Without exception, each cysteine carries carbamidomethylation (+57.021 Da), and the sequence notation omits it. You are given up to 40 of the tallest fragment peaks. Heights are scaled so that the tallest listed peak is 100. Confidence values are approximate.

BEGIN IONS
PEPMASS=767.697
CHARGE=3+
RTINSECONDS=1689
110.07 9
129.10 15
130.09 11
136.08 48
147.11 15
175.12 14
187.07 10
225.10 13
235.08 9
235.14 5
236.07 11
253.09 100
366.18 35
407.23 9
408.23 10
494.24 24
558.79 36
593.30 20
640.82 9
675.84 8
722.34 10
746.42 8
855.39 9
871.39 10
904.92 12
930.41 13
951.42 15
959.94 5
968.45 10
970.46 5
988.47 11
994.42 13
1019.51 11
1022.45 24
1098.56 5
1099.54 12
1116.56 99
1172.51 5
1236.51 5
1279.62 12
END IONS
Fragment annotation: 110.07 imm H, 129.10 y1-H2O, 130.09 y1-NH3, 136.08 imm Y, 147.11 y1, 187.07 internal-DA, 225.10 a2, 235.08 b2-H2O, 253.09 b2, 366.18 b3, 494.24 b4, 558.79 y10(2+), 593.30 b5, 675.84 y12(2+), 722.34 b6, 746.42 y6, 951.42 b8, 959.94 y17-NH3(2+), 968.45 y17(2+), 1019.51 y9, 1022.45 b9, 1098.56 y10-H2O, 1099.54 y10-NH3, 1116.56 y10, 1279.62 y11
Best candidate: DHLQVENDAYPGTDRTENVK [near certain]
Mods: none; Chemical formula: C96H149N29O37; Explained intensity: 80%; Bonds covered: 11 of 19; Protein: Angiogenic factor with G patch and FHA domains 1 (AGGF1, Q8N302); Location: 141-160; Residues whose order the peaks leave open: D1-H2, N7-D8, G12-D14, R15-V19

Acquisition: Sample details: material: SDS-PAGE gel band of immunoprecipitate; treatment: immunoprecipitation with monoclonal antibody; extract: antibody pull-down, in-gel digest. Proteins were digested with trypsin. Dissociation method: HCD.